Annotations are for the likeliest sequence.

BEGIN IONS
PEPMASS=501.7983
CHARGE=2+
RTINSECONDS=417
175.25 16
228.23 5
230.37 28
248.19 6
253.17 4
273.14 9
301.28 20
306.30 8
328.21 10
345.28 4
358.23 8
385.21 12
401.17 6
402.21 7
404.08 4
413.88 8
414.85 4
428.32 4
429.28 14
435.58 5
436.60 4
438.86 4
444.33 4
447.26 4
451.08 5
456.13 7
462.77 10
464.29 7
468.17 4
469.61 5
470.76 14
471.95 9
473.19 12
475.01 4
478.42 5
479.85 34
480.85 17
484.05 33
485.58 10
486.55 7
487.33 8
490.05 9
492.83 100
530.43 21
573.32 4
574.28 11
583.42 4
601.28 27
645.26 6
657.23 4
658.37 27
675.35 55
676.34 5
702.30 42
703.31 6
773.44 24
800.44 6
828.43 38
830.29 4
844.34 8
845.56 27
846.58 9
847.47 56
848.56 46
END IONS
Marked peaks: y1 at 175.25, a1 at 273.14, b1 at 301.28, y2-17 at 328.21, y2 at 345.28, b2 at 358.23, y3-17 at 385.21, a3 at 401.17, y3 at 402.21, b3 at 429.28, y4 at 473.19, prec-18(2+) at 492.83, b4 at 530.43, a5 at 573.32, y5 at 574.28, b5-18 at 583.42, b5 at 601.28, y6 at 645.26, b6 at 658.37, y7 at 702.30, y7 iso1 at 703.31, a7 at 800.44, b7 at 828.43
Possible identities:
#1 [TMT6plex]-AGATAGK[Acetyl]R, 99%
Monoisotopic mass: 1001.5821 Da; Precursor mass error: -0.0 ppm; Matched intensity: 44%; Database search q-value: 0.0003; Source protein: Histone H1.3 (H1-3, P16402); Precursor neutral mass: 1001.582 Da

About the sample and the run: Taxon: Homo sapiens. Conditions of this sample: material: cells; health: high grade serous ovarian cancer; extract: acetyl-lysine peptide enrichment (acetylome); multiplexed conditions: cell line pairs (platinum-sensitive and resistant), carboplatin 8 h, 24 h or vehicle, plus bridge channel. Protease: trypsin. The mass spectrometer used was Orbitrap Fusion, with CID as the fragmentation method. Expect fragment mass errors of up to 0.5 m/z.